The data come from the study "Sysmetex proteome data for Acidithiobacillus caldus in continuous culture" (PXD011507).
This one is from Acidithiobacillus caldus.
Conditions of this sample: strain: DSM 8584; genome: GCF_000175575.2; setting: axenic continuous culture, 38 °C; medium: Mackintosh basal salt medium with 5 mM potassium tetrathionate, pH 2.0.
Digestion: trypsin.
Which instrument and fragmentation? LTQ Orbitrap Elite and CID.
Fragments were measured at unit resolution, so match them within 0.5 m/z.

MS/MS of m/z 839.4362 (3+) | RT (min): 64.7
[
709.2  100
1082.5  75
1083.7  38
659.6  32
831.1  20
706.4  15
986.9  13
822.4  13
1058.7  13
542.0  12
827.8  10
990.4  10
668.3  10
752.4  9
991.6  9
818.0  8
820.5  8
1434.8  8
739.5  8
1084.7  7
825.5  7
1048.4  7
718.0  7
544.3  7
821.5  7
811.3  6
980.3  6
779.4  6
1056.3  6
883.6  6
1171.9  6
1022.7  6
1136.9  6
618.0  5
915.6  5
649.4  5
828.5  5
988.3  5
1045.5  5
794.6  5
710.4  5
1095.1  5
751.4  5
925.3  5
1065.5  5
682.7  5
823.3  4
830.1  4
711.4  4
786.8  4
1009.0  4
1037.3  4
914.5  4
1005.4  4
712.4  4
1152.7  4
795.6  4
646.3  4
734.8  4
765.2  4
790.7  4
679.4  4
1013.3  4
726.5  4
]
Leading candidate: AVAALGGEPQGAVITVPAYFDDAQR (0.60); something unlisted (0.40)
Precursor neutral mass: 2515.287 Da
Peaks accounted for: 751.4 [y6], 914.5 [y7], 1082.5 [y9], 542.0 [y9^2], 1022.7 [b12], 618.0 [b14^2], 668.3 [b15^2], 1434.8 [b16], 718.0 [b16^2], 1065.5 [y9-NH3], 659.6 [b15-H2O^2], 709.2 [b16-H2O^2], 1083.7 [y9 iso1]